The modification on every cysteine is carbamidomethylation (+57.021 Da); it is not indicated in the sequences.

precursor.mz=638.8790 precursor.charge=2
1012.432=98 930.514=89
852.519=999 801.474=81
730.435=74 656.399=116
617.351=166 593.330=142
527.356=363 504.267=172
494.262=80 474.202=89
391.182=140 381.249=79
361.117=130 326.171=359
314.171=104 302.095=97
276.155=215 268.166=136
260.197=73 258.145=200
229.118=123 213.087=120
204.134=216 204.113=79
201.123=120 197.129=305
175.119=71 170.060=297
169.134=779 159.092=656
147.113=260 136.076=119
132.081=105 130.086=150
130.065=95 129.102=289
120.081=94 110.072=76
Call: LDPVPVEPAVLK - 99%
PTMs: none | Theoretical neutral mass: 1275.7438 Da | Mass error: -0.3 ppm | Explained intensity: 41% | Backbone bonds with an ion: 7 of 11 | Observed mass: 1275.743 Da | Residues whose order the peaks leave open: L1-D2, P5-V6, P8-V10
Annotated peaks:
129.102	y(1)-H2O
130.086	y(1)-NH3
147.113	y(1)
201.123	a(2)
229.118	b(2)
260.197	y(2)
268.166	internal PAV
326.171	b(3)
381.249	internal PAVL
494.262	internal PVEPA
527.356	y(5)
593.330	internal PVEPAV
656.399	y(6)
852.519	y(8)

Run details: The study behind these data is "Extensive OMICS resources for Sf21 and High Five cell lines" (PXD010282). Species in the dataset: Spodoptera frugiperda and Trichoplusia ni. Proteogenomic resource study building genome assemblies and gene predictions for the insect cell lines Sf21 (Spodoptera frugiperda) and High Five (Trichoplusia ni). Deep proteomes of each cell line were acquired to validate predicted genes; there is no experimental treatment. Experimental condition: strain: Sf21; material: cells; extract: tryptic peptides, high pH reversed-phase prefractionated; method: MaxQuant Andromeda peak list, HCD FTMS. The protease here was trypsin. Fragments with a clear isotope pattern were recalculated as singly charged ions.